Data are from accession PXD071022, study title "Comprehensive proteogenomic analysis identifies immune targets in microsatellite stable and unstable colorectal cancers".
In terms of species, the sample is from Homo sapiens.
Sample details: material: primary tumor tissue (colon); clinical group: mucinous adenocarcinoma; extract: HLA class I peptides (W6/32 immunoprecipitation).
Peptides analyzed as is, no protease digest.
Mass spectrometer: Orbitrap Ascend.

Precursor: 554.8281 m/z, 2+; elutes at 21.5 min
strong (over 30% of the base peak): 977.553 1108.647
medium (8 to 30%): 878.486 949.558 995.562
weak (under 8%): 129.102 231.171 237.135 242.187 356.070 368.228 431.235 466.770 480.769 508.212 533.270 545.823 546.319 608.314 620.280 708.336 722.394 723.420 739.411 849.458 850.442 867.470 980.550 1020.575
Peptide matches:
1. KLQNKEHVI (prob. 99%)
Modified residues: none
Formula: C49H85N15O14
Calculated monoisotopic mass: 1107.6400 Da
Mass error: +1.4 ppm
Explained intensity: 87%
Bonds covered: 6 of 8
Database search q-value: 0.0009
Source protein: Large ribosomal subunit protein uL16 (RPL10, P27635)
Residues: 141-149
Protein's organism: Homo sapiens
Explained peaks: 231.17 (y2), 368.23 (y3), 739.41 (y6), 867.47 (y7), 980.55 (y8), 242.19 (b2), 878.49 (b7), 977.55 (b8), 849.46 (y7-H2O), 850.44 (y7-NH3), 723.42 (b6-H2O), 431.24 (b7-NH3++), 480.77 (b8-NH3++), 949.56 (a8), 545.82 (prec-H2O++), 546.32 (prec-NH3++), 1108.65 (prec)